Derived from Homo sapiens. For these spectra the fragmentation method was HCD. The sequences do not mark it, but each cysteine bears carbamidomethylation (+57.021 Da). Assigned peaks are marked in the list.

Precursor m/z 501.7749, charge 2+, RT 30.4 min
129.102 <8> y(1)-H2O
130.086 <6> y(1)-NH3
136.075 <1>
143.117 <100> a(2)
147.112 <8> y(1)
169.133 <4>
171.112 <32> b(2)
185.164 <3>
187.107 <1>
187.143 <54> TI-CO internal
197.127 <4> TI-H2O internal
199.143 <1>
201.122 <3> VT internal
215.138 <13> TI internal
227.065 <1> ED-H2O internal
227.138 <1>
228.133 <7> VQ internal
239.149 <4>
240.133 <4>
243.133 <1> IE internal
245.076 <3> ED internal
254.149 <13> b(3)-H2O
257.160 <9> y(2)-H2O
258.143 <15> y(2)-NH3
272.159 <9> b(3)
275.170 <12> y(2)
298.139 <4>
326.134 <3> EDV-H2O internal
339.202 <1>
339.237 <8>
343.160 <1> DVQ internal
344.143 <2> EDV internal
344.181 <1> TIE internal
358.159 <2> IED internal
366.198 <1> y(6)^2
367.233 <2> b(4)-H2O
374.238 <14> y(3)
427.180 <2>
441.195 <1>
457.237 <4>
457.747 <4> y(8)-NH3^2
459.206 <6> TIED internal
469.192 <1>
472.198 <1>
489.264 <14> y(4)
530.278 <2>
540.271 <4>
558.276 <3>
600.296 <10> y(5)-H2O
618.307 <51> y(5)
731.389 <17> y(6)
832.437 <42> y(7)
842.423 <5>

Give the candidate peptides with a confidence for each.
{"AVTIEDVQK": "confident, 99%"}

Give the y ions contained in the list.
y1, y2, y3, y4, y5, y6 and y7.